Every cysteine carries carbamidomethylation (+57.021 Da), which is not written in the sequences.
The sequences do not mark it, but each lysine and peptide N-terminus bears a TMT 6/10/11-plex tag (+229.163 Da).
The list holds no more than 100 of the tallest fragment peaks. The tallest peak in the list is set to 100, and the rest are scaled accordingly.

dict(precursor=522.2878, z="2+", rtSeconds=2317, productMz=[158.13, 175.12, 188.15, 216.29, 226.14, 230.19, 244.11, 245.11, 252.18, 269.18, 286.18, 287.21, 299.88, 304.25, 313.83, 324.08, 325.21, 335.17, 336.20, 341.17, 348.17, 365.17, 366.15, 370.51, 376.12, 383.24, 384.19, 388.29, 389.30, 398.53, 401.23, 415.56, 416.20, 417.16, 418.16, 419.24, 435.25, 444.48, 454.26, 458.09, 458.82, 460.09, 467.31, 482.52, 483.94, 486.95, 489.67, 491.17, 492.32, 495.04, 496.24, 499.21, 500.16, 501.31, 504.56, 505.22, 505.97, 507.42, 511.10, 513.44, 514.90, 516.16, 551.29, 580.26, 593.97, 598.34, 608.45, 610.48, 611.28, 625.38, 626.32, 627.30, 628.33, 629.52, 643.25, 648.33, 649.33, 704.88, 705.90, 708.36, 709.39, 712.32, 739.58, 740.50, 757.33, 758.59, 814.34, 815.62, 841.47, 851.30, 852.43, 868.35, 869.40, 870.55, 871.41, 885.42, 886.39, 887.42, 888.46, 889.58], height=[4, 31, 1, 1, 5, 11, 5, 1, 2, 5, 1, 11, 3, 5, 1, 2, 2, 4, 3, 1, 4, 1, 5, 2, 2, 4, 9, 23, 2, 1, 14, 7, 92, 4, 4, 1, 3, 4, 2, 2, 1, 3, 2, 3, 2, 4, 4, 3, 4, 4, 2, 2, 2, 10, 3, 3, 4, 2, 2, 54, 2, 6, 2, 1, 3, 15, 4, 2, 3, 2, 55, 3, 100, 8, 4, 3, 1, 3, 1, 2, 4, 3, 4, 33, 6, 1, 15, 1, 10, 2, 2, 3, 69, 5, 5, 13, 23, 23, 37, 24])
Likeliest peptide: GEPINER (high, 99%)
PTMs: only the fixed ones
Elemental formula: C41[13C]4H75N12[15N]O15
Share of listed intensity explained: 61%
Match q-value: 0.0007
Order not fixed by the main ion series: P3-I4
Peak labels: y1-NH3 at 158.13, y1 at 175.12, b1 at 287.21, y2 at 304.25, a2 at 388.29, y3-NH3 at 401.23, b2 at 416.20, b2 isotope at 417.16, y3 at 418.16, y3 isotope at 419.24, p-H2O^2+ at 513.44, a4 at 598.34, y5-NH3 at 611.28, b4 at 626.32, b4 isotope at 627.30, y5 at 628.33, y5 isotope at 629.52, b5 at 740.50, y6 at 757.33, a6 at 841.47, b6 at 869.40, b6 isotope at 870.55

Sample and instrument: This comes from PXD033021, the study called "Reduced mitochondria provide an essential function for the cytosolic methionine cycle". The biological material was derived from Paratrimastix pyriformis. Experimental condition: material: cells; tmt channels: differential centrifugation subcellular fractions (LOPIT). Digestion of the proteins employed trypsin. Note that the data were acquired on Orbitrap Fusion with CID fragmentation. The fragment scans are low resolution (about ±0.5 m/z).